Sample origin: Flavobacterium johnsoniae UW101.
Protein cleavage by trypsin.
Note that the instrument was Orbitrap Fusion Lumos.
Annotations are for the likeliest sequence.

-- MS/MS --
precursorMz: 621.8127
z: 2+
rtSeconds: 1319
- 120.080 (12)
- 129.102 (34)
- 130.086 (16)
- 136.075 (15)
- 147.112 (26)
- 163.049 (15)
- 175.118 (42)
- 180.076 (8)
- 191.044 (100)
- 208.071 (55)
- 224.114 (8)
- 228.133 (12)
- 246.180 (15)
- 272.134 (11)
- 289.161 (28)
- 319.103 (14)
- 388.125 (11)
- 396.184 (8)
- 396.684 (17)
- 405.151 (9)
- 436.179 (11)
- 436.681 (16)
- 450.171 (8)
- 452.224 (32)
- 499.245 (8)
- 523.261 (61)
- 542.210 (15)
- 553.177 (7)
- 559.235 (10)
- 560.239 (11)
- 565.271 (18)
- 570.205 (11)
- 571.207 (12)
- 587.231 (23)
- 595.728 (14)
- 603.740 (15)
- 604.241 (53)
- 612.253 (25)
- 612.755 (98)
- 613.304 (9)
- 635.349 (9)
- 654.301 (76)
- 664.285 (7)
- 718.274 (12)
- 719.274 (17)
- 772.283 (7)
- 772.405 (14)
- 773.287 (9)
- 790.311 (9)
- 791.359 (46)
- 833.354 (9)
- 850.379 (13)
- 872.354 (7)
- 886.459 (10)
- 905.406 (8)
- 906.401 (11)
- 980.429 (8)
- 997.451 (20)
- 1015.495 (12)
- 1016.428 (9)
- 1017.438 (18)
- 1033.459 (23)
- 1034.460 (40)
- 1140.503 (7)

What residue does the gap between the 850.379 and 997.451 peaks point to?
The difference is 147.072, which corresponds to phenylalanine (F), residue mass 147.068.

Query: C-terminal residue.
Lysine (K).

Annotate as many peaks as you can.
y(1) +K 147.112
y(2) +V 246.180
y(5) +NQF 635.349
y(6) +H 772.405
y(7) +N 886.459
y(8) +E 1015.495
y(9)^2+ +N 565.271
b(2) +LN 228.133
b(7) 850.379
b(8) +F 997.451
y(1)-H2O 129.102
y(1)-NH3 130.086
y(8)-H2O^2+ 499.245
b(7)-NH3 833.354
b(8)-NH3 980.429
precursor-NH3^2+ 613.304
imm F 120.080

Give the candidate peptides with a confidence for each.
LNENHNQFVK
Match confidence: 99%
Alternative assignments: -